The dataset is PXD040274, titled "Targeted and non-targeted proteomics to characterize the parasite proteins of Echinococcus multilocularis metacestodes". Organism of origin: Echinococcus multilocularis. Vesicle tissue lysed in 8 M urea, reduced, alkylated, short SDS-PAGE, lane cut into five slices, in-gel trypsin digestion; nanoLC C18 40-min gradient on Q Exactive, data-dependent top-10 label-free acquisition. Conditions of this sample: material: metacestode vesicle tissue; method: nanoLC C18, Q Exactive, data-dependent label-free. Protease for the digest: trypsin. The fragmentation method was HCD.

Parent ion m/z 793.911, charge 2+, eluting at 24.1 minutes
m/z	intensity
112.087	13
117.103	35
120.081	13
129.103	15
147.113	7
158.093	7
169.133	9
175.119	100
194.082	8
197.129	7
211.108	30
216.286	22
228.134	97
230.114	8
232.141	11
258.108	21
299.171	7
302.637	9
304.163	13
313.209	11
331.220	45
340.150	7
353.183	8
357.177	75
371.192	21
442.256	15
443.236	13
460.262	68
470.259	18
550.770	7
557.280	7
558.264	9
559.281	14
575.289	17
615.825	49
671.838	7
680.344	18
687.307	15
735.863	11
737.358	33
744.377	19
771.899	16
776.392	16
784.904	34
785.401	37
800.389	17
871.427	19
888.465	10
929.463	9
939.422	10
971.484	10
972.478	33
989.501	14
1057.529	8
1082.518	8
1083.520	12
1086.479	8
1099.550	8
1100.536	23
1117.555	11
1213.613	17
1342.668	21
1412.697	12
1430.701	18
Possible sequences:
  VQELQTALEDERR - 99%
PTMs: none
Chemical formula: C65H111N21O25
Calculated monoisotopic mass: 1585.8060 Da
Intensity explained: 77%
Bonds covered: 9 of 12
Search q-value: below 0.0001
Protein's organism: Echinococcus multilocularis
Order taken from the database: T6-E9
Annotation:
112.087	13	R-17 immonium
117.103	35	?
120.081	13	?
129.103	15	?
147.113	7	?
158.093	7	y1-17
169.133	9	?
175.119	100	y1
194.082	8	?
197.129	7	?
211.108	30	b2-17
216.286	22	?
228.134	97	b2
230.114	8	internal-QT
232.141	11	?
258.108	21	internal-QE
299.171	7	?
302.637	9	?
304.163	13	?
313.209	11	y2-18
331.220	45	y2
340.150	7	b3-17
353.183	8	internal-QEL-18
357.177	75	b3
371.192	21	internal-QEL
442.256	15	y3-18
443.236	13	y3-17
460.262	68	y3
470.259	18	b4
550.770	7	y9-17^2
557.280	7	y4-18
558.264	9	y4-17
559.281	14	y9^2
575.289	17	y4
615.825	49	y10^2
671.838	7	y11-17^2
680.344	18	y11^2
687.307	15	y5-17
735.863	11	y12-17^2
737.358	33	?
744.377	19	y12^2
771.899	16	?
776.392	16	?
784.904	34	prec-18^2
785.401	37	prec-17^2
800.389	17	y6-17
871.427	19	y7-17
888.465	10	?
929.463	9	?
939.422	10	?
971.484	10	y8-18
972.478	33	y8-17
989.501	14	y8
1057.529	8	?
1082.518	8	?
1083.520	12	?
1086.479	8	?
1099.550	8	y9-18
1100.536	23	y9-17
1117.555	11	y9
1213.613	17	y10-17
1342.668	21	y11-17
1412.697	12	b12
1430.701	18	?